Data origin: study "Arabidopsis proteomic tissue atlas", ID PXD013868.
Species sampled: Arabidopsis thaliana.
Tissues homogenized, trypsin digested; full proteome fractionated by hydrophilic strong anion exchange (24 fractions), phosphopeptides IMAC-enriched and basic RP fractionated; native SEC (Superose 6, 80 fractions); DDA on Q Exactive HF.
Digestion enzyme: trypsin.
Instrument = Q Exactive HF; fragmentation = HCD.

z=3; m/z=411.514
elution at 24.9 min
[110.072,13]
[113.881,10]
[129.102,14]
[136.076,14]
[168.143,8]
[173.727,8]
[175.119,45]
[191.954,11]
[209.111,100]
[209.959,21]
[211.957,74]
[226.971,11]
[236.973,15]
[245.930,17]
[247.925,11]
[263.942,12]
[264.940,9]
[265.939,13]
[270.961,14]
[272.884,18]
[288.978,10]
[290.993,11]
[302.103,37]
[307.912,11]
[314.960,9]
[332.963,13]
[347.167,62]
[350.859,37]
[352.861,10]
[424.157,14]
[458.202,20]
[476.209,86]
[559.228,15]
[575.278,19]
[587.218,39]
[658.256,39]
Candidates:
* NHDGYAVEGDR: very strong
Mods: none; Formula: C50H73N17O20; Cleavages seen: 6 of 10; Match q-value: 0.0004; Observed mass: 1231.520 Da; Residues the ladder does not order: N1-G4, G9-D10
Peak annotations: 110.07 immonium H, 136.08 immonium Y, 175.12 y(1), 347.17 y(3), 424.16 b(4), 458.20 y(4)-18, 476.21 y(4), 559.23 a(5), 575.28 y(5), 587.22 b(5), 658.26 b(6)